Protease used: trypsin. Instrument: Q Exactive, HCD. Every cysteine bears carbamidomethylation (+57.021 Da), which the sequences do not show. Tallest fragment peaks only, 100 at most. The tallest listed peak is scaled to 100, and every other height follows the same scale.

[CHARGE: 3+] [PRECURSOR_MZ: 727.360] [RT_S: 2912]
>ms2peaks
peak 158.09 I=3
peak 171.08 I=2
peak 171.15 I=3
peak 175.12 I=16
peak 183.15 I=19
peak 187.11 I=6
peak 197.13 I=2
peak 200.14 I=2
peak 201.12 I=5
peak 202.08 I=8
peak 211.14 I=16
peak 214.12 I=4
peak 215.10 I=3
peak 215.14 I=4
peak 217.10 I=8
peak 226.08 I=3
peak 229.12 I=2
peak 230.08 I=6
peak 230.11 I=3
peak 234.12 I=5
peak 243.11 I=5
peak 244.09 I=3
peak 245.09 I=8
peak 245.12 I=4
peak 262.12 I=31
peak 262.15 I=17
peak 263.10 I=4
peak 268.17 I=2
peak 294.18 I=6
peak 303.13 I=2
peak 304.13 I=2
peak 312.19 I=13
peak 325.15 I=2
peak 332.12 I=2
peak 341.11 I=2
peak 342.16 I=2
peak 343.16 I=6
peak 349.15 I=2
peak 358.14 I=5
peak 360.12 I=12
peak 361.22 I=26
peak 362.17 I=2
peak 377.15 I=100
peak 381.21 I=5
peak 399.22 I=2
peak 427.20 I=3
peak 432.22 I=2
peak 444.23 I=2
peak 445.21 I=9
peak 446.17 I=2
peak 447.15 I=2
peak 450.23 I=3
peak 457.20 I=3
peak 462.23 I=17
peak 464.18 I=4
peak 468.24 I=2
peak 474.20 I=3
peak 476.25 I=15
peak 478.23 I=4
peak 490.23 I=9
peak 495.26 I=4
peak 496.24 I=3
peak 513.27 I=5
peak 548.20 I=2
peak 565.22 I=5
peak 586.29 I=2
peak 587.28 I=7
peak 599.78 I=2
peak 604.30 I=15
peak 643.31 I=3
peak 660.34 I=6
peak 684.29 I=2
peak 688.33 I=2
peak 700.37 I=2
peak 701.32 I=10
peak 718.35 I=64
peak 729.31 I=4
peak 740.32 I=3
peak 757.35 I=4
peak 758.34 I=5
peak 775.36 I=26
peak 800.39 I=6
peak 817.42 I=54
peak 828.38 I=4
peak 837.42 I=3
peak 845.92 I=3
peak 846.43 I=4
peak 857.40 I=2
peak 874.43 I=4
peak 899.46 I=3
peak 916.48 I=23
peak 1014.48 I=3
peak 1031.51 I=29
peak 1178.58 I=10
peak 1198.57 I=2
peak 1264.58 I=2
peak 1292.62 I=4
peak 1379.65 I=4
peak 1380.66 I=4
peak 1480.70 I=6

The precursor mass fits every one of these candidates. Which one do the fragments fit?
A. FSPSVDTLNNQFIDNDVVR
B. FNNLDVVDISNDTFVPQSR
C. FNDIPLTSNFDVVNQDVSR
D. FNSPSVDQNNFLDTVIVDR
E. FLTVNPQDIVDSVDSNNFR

FNDIPLTSNFDVVNQDVSR, choice C. b and y ions matched: 1 for A, 4 for B, 20 for C, 3 for D and 2 for E.

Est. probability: 0.99
Peak annotations:
| m/z | ion |
|---|---|
| 175.12 | y1 |
| 262.15 | y2 |
| 361.22 | y3 |
| 476.25 | y4 |
| 604.30 | y5 |
| 718.35 | y6 |
| 817.42 | y7 |
| 916.48 | y8 |
| 1031.51 | y9 |
| 1178.58 | y10 |
| 1292.62 | y11 |
| 1379.65 | y12 |
| 1480.70 | y13 |
| 845.92 | y15++ |
| 262.12 | b2 |
| 377.15 | b3 |
| 490.23 | b4 |
| 587.28 | b5 |
| 700.37 | b6 |
| 1264.58 | b11 |
| 158.09 | y1-NH3 |
| 245.12 | y2-NH3 |
| 230.11 | y4-NH3++ |
| 586.29 | y5-H2O |
| 701.32 | y6-NH3 |
| 800.39 | y7-NH3 |
| 899.46 | y8-NH3 |
| 450.23 | y8-NH3++ |
| 1014.48 | y9-NH3 |
| 837.42 | y15-NH3++ |
| 245.09 | b2-NH3 |
| 360.12 | b3-NH3 |
| 234.12 | a2 |
| 349.15 | a3 |
| 462.23 | a4 |
| 183.15 | int(IP-CO) |
| 187.11 | int(VS) |
| 197.13 | int(LT-H2O) |
| 201.12 | int(DI-CO) |
| 202.08 | int(SN) |
| 211.14 | int(IP) |
| 214.12 | int(VN) |
| 215.10 | int(DV) |
| 215.14 | int(LT) |
| 229.12 | int(DI) |
| 230.08 | int(ND) |
| 243.11 | int(NQ) |
| 244.09 | int(QD) |
| 263.10 | int(FD) |
| 294.18 | int(PLT-H2O) |
| 303.13 | int(TSN) |
| 312.19 | int(PLT) |
| 343.16 | int(NDI) |
| 358.14 | int(NQD) |
| 362.17 | int(FDV) |
| 399.22 | int(PLTS) |
| 457.20 | int(VNQD) |
| 464.18 | int(SNFD) |
| 513.27 | int(PLTSN) |
| 660.34 | int(PLTSNF) |
| 846.43 | y15++ isotope |
| 1380.66 | y12 isotope |